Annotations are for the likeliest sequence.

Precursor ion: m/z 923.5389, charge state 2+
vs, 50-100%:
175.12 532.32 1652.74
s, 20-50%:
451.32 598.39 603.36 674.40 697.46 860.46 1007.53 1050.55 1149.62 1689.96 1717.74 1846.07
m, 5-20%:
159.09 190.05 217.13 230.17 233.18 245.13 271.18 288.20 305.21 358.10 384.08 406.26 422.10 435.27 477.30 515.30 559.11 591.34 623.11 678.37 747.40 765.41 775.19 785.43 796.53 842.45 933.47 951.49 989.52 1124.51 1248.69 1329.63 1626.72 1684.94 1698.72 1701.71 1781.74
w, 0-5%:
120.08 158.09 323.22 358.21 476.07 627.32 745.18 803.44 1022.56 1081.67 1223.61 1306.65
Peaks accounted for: y1 at 451.32 | y2 at 598.39 | y3 at 697.46 | y4 at 796.53 | y6 at 1081.67 | b1 at 406.26 | b2 at 477.30 | b3 at 591.34 | b4 at 678.37 | b5 at 765.41 | b6 at 951.49 | b7 at 1050.55 | b8 at 1149.62 | b9 at 1248.69 | b5-H2O at 747.40 | b6-H2O at 933.47 | a7 at 1022.56 | parent at 1846.07 | F immonium at 120.08 | W immonium at 159.09 | whole tag at 305.21
Leading candidate: (tmtpro)-TANSSWVVVFK(tmtpro) 99%
Modified residues: a TMTpro tag on the N-terminus and a TMTpro tag on K11; Theoretical neutral mass: 1845.0646 Da; Bonds covered: 10 of 10; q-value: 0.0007

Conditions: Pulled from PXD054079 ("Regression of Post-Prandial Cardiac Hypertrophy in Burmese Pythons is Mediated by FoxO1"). The sample was prepared from Python bivittatus. The proteins were cleaved with trypsin. Note that the instrument was Q Exactive HF-X. Fragment m/z values are singly charged equivalents where a charge could be assigned, and as recorded otherwise.